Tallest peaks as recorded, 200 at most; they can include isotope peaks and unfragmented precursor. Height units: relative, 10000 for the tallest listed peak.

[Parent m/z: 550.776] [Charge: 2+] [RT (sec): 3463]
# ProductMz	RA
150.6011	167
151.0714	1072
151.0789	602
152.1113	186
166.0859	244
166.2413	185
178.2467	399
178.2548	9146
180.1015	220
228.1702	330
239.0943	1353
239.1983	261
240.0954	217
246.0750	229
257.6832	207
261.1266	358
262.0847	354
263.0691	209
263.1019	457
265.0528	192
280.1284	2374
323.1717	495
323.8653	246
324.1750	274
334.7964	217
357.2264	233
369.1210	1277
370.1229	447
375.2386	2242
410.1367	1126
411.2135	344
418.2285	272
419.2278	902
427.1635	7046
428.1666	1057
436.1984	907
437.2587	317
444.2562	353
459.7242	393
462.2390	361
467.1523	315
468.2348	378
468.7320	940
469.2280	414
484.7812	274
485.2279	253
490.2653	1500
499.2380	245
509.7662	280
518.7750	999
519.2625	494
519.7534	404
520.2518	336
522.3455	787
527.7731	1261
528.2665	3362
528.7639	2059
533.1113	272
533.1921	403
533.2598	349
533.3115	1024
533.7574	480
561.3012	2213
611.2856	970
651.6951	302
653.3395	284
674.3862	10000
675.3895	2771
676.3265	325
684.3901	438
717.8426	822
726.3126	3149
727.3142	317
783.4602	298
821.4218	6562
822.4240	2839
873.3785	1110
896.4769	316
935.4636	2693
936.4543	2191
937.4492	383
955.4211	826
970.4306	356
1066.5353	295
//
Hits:
1. KVFDAIM[+15.9949]NF: very high
Mods: oxidation on M7
Chemical formula: C51H77N11O14S
Monoisotopic mass: 1099.5372 Da
Explained intensity: 57%
Measured neutral mass: 1099.537 Da
Marked peaks: 166.0859 y1, 228.1702 b2, 261.1266 internal IM[+15.9949], 262.0847 internal M[+15.9949]N, 263.1019 y2-NH3, 280.1284 y2, 357.2264 b3-H2O, 375.2386 b3, 410.1367 y3-NH3, 411.2135 b7++, 427.1635 y3, 428.1666 y3 iso1, 459.7242 b8-NH3++, 468.2348 b8++, 490.2653 b4, 518.7750 precursor-CH4SO++, 561.3012 b5, 611.2856 y5, 674.3862 b6, 675.3895 b6 iso1, 726.3126 y6, 727.3142 y6 iso1, 821.4218 b7, 822.4240 b7 iso1, 873.3785 y7, 935.4636 b8, 955.4211 y8-NH3

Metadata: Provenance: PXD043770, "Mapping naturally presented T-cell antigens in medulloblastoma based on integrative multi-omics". This one is from Homo sapiens. Recorded for this sample: material: brain tumor tissue; clinical group: medulloblastoma; extract: HLA class I immunoprecipitation (W6/32). Proteolytic digestion was not part of the sample preparation. For these measurements the instrument was Orbitrap Fusion Lumos and fragmentation was done by CID.